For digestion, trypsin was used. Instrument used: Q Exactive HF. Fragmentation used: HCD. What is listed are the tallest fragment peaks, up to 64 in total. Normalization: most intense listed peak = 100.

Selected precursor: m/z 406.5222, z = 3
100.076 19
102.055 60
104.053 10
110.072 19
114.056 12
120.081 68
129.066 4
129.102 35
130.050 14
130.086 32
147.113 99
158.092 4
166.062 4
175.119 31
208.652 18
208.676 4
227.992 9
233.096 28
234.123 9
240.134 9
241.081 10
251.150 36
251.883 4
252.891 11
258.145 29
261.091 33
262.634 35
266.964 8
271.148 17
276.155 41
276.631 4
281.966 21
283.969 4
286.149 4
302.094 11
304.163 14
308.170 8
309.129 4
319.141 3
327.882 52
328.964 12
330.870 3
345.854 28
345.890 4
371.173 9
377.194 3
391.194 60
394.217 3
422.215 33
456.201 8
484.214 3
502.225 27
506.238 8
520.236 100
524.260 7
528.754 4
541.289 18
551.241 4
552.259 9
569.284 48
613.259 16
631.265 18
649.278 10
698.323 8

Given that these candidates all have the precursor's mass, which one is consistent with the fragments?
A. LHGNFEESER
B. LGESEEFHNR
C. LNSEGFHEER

Option A. Count of matched b and y ions: 11 for A, 1 for B and 2 for C.

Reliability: 99%
Fragment matches: imm E 102.06, imm H 110.07, imm F 120.08, y1-NH3 158.09, y1 175.12, b2 251.15, b5-NH3²⁺ 276.63, y2-H2O 286.15, y2 304.16, b3 308.17, internal HGN 309.13, internal GNF 319.14, y3 391.19, a4 394.22, b4 422.22, internal HGNF 456.20, y8²⁺ 484.21, y4-H2O 502.23, y4 520.24, a5 541.29, b5-NH3 552.26, b5 569.28, y5-H2O 631.27, y5 649.28, b6 698.32